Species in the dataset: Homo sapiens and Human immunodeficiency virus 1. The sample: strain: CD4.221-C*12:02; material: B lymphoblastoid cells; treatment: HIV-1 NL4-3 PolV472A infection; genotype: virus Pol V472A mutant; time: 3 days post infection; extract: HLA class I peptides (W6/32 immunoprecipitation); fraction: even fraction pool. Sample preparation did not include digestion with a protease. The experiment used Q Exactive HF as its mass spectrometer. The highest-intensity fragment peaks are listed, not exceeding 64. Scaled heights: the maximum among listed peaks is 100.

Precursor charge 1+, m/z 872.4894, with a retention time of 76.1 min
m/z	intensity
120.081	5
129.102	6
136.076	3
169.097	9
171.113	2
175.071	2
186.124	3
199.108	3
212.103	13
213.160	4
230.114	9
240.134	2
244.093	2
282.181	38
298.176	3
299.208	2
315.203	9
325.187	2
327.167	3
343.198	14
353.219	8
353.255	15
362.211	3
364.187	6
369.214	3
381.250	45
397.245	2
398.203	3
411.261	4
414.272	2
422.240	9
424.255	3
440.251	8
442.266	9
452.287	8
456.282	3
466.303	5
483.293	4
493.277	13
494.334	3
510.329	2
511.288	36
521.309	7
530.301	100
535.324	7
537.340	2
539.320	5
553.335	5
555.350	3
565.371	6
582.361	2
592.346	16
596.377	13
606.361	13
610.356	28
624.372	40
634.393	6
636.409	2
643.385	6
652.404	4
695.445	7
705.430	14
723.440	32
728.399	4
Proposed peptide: ASALPALVM, probability 99%
Modifications: none; Calculated monoisotopic mass: 871.4837 Da; Bond coverage: 6 of 8; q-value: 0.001; Protein match: Large ribosomal subunit protein uL4 (RPL4, P36578); Organism: Homo sapiens
Labelled peaks: 530.301 y5, 381.250 internal PALV, 624.372 b7, 282.181 internal ALP, 511.288 b6, 723.440 b8, 343.198 b4, 705.430 b8-H2O, 493.277 b6-H2O, 596.377 a7, 606.361 b7-H2O, 315.203 a4, 422.240 b5-H2O, 169.097 internal PA, 230.114 b3, 353.219 internal ALPA, 440.251 b5, 695.445 a8, 643.385 y6, 213.160 internal LV, 483.293 a6, 369.214 internal SALP, 362.211 y3, 325.187 b4-H2O